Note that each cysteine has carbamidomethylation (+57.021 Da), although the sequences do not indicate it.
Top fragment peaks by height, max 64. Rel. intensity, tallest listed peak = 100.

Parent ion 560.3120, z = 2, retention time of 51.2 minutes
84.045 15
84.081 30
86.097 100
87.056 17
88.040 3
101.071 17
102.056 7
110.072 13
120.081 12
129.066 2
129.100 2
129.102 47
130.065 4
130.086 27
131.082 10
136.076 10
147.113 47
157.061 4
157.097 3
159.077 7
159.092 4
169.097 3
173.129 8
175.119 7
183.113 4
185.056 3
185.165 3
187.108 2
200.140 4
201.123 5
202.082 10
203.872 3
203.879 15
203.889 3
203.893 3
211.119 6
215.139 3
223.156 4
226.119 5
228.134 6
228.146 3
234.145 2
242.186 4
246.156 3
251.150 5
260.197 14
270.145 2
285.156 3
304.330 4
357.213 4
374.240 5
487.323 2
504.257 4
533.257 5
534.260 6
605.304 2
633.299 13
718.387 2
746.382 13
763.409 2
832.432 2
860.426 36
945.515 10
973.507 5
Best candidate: ARFEELNLK
Assignment confidence: secure, 99%
Not ruled out: none close
Modified residues: none | Calculated mass: 1118.6084 Da | Precursor mass error: +0.9 ppm | Intensity explained: 69% | Bond coverage: 6 of 8 | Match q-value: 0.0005 | Residues the ladder does not order: A1-R2, F3-E4
Fragment assignments: 147.113 is y1 | 260.197 is y2 | 374.240 is y3 | 487.323 is y4 | 228.146 is b2 | 504.257 is b4 | 633.299 is b5 | 746.382 is b6 | 860.426 is b7 | 973.507 is b8 | 129.102 is y1-H2O | 130.086 is y1-NH3 | 242.186 is y2-H2O | 357.213 is y3-NH3 | 211.119 is b2-NH3 | 605.304 is a5 | 718.387 is a6 | 832.432 is a7 | 945.515 is a8 | 200.140 is LN-CO internal | 228.134 is LN internal | 84.045 is imm E-H2O | 84.081 is imm K-NH3 | 86.097 is imm L/I | 87.056 is imm N | 102.056 is imm E | 120.081 is imm F

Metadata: Digestion enzyme: trypsin. Spectrometer: Q Exactive.